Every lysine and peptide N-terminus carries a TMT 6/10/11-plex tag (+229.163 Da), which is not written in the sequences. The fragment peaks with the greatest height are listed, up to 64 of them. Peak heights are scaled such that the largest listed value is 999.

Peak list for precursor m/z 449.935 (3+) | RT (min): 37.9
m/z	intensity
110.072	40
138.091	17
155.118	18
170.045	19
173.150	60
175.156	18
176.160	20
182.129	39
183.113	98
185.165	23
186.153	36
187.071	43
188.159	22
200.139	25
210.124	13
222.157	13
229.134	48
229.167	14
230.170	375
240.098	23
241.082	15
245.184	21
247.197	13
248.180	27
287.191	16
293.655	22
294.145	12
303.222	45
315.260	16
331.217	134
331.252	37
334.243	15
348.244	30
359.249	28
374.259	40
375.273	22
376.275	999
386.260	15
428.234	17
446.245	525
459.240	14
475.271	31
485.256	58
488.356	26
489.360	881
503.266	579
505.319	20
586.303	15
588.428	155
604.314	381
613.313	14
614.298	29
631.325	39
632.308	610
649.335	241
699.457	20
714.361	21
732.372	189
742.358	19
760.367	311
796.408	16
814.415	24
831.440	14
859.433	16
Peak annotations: 376.275 is y1; 489.360 is y2; 245.184 is y2²⁺; 588.428 is y3; 331.217 is b1; 446.245 is b2; 503.266 is b3; 632.308 is b4; 760.367 is b5; 859.433 is b6; 359.249 is y1-NH3; 699.457 is y4-NH3; 428.234 is b2-H2O; 485.256 is b3-H2O; 614.298 is b4-H2O; 742.358 is b5-H2O; 303.222 is a1; 475.271 is a3; 604.314 is a4; 732.372 is a5; 831.440 is a6; 187.071 is internal-GE; 230.170 is whole tag
Candidate: TDGEQVLK (prob. 0.99)
Bond coverage: 7 of 7; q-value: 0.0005; Measured neutral mass: 1346.783 Da; Order not fixed by the main ion series: none

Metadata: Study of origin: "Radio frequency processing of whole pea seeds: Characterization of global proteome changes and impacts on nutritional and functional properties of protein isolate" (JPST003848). The sample was sourced from Lathyrus oleraceus subsp. oleraceus. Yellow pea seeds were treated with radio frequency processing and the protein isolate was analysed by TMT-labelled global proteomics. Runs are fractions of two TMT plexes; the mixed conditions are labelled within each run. Sample conditions: material: seed protein isolate. Cleaved with trypsin. Spectra were recorded on Q Exactive using HCD fragmentation.